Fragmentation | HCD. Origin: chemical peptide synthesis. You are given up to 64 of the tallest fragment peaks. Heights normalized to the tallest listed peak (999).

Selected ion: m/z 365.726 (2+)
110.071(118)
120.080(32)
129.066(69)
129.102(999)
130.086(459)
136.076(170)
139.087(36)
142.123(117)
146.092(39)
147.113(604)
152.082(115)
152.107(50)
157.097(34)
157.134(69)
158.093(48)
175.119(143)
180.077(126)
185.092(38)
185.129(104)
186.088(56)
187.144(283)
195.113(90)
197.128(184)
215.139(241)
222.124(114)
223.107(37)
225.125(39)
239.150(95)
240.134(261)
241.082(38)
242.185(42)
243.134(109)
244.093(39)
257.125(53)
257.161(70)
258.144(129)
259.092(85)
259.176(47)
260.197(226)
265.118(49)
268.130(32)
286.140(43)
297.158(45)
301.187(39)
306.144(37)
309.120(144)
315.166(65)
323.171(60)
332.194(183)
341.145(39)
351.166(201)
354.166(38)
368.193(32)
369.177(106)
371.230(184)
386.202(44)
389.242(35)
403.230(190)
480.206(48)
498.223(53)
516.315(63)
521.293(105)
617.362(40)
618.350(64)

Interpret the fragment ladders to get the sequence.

Precursor at m/z 365.726 and 2+, hence neutral mass 729.437 Da.

y-ion series, C-terminus onward, starting at 19.018 (water plus a proton):
y1 147.113: +128.095 = K
y3 332.194: +185.081 = a gap consistent with A + N, or G + Q
y4 403.230: +71.036 = A
y5 516.315: +113.085 = L/I
y6 617.362: +101.047 = T
Spacing between the final y ion and MH+: 113.08 = L/I

Reading, N- to C-terminus: LTLA<gap 185.081>K (unresolved stretches are given as masses). I and L are not distinguished.

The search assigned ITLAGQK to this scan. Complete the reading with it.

185.081: GQ, 185.080 by calculation
The peptide's calculated mass is 729.438 Da.

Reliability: firm, 99%
Assignments:
y1-H2O 129.102
y1-NH3 130.086
y1 147.113
a2 187.144
b2-H2O 197.128
b2 215.139
internal AGQ 257.125
y2-H2O 257.161
y2-NH3 258.144
y3-NH3 315.166
y3 332.194
y4-NH3 386.202
y4 403.230
y5 516.315
y6 617.362